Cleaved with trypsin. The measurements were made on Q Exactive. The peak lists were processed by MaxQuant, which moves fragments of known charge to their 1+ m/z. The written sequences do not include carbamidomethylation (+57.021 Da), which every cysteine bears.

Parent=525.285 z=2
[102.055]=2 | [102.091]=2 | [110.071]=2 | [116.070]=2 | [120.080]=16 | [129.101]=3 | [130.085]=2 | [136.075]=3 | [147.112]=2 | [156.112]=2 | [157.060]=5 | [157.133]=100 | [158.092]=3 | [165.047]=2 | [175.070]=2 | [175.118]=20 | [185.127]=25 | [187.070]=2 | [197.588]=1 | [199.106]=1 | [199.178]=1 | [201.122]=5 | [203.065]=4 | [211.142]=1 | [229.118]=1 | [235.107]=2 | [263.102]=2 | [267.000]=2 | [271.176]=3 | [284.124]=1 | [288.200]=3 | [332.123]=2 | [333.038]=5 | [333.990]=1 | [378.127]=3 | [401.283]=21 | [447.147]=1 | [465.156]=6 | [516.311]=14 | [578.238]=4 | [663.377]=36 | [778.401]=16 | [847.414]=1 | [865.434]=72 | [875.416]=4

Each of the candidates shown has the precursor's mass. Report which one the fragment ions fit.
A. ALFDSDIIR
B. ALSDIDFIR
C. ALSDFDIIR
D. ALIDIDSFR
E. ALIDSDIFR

Answer: C, ALSDFDIIR. Totals of matched b and y ions: 6 for A, 6 for B, 8 for C, 3 for D and 3 for E.

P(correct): 0.99
Assigned peaks:
Imm-F	120.080
a2	157.133
y1-NH3	158.092
int SD-CO	175.070
y1	175.118
b2	185.127
int LS	201.122
int SD	203.065
int DI	229.118
int DF-CO	235.107
int DF	263.102
y2-NH3	271.176
y2	288.200
int DFD	378.127
y3	401.283
int SDFD	465.156
y4	516.311
y5	663.377
y6	778.401
y7	865.434